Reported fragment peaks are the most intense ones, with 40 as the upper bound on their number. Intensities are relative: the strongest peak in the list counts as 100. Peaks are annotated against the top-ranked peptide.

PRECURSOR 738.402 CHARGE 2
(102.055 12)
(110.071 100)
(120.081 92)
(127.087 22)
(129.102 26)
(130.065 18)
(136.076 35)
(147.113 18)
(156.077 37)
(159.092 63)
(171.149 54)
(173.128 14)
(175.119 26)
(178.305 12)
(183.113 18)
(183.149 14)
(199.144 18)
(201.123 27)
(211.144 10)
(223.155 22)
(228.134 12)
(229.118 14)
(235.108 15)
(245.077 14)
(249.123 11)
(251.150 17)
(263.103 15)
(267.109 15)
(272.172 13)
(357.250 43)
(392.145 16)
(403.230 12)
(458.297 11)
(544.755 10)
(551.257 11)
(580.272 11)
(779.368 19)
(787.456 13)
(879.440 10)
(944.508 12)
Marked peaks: y1+ +K = 147.113, y3+ +PL = 357.250, y4+ +T = 458.297, y7+ +DIT = 787.456, b2+ +VV = 199.144, y1-H2O+ = 129.102, a2+ = 171.149, int. EDF = 392.145, immonium E = 102.055, immonium F = 120.081
Likeliest peptide: VVEDFVDITTPLK
How sure: 90%
Mods: none | Formula: C68H110N14O22 | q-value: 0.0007 | Organism: Scylla paramamosain | Measured neutral mass: 1474.789 Da

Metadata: In terms of species, the sample is from Scylla paramamosain. Cleaved with trypsin. Mass spectrometer: Orbitrap Fusion Lumos. Fragmentation method: HCD.